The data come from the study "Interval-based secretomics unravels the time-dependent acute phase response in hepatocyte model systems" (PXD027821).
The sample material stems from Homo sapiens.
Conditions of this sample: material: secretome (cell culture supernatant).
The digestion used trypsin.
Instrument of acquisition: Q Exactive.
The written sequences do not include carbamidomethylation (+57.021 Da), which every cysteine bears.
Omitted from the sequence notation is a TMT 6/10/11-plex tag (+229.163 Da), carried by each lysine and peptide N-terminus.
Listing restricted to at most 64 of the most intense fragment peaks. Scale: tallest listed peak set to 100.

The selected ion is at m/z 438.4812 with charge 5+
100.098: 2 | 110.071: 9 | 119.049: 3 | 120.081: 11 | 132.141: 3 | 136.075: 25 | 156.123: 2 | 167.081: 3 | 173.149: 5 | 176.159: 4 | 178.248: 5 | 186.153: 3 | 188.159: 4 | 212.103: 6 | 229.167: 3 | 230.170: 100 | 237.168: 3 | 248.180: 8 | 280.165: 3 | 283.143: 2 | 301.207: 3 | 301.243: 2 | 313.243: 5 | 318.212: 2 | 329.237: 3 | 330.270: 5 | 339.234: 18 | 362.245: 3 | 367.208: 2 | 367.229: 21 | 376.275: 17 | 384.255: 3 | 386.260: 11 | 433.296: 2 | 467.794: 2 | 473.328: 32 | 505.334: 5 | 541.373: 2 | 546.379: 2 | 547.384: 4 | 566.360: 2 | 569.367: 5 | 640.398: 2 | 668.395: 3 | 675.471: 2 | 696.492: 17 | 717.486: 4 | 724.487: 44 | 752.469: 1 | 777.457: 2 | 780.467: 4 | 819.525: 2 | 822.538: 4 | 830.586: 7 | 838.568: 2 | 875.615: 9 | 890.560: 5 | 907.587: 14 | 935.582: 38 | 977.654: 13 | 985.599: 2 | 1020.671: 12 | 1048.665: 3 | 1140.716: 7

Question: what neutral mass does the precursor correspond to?
Mass (neutral) 2187.370 Da, computed as (m/z − 1.00728) × 5.

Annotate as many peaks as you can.
y1 +K (376.275), y2 +P (473.328), y2++ (237.168), y3 +K (830.586), y4 +F (977.654), y5 +Y (1140.716), b1 +H (367.229), b2 +K (724.487), b4 +PN (935.582), b5 +I (1048.665), a1 (339.234), a2 (696.492), a4 (907.587), a5 (1020.671), PN internal (212.103), FK internal (505.334), YFK internal (668.395), H immonium (110.071), F immonium (120.081), Y immonium (136.075), intact tag (230.170)

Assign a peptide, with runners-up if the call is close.
HKPNIYFKPK (confidence 99%)